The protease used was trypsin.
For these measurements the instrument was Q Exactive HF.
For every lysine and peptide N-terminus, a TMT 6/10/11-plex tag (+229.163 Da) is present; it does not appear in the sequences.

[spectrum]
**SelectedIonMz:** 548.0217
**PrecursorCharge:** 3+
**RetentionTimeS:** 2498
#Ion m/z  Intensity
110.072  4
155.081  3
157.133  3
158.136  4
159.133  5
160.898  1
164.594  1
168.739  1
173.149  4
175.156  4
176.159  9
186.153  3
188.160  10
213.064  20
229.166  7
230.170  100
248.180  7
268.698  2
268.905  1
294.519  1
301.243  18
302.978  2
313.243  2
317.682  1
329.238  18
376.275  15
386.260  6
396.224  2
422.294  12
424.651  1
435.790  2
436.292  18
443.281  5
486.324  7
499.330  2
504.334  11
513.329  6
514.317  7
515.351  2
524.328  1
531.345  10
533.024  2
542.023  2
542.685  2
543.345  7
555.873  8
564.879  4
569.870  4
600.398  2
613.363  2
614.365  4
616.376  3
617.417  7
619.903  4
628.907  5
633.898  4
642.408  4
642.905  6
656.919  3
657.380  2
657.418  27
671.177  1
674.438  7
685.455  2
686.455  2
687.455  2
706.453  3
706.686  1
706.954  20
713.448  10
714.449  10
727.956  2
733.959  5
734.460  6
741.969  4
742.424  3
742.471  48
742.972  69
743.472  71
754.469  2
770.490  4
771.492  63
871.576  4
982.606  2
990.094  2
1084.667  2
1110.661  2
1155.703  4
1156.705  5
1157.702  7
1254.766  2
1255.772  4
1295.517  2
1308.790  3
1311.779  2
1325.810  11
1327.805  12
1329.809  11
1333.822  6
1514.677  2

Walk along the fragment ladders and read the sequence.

Converting the precursor at m/z 548.0217 (3+) to neutral mass gives 1641.043 Da.

y ladder (C-terminus first), start = water + proton (19.018):
y1 376.275: +357.257 = K(+229.16)
y2 504.334: +128.059 = Q
y3 617.417: +113.083 = L/I
y4 674.438: +57.021 = G
y5 771.492: +97.054 = P
Step from the final y ion to the whole peptide (MH+): 870.56 = a stretch of undetermined residues

Start at 1.007 (a proton) and follow the b series from the N-terminus:
b1 329.238: +328.231 = V with the terminal +229.16
b2 386.260: +57.022 = G
b3 443.281: +57.021 = G
b4 514.317: +71.036 = A
b5 871.576: +357.259 = K(+229.16)

Sequence matched: VGGAKPGLQK (theoretical mass 1641.055 Da). Caveat: nothing in these steps tells L from I.

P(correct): 99%
Ions assigned: y1+ +K 376.275; y2+ +Q 504.334; y3+ +L 617.417; y4+ +G 674.438; y5+ +P 771.492; y6++ +K 564.879; y7++ +A 600.398; y8++ +G 628.907; y9++ +G 657.418; b1+ +V 329.238; b2+ +G 386.260; b3+ +G 443.281; b4+ +A 514.317; b5+ +K 871.576; b5++ 436.292; b7++ +PG 513.329; b8++ +L 569.870; b9++ +Q 633.898; y2-H2O+ 486.324; y5-NH3+ 754.469; a1+ 301.243; parent-H2O+++ 542.023; internal PGLQ 396.224; internal GGAK 543.345; cleaved tag 230.170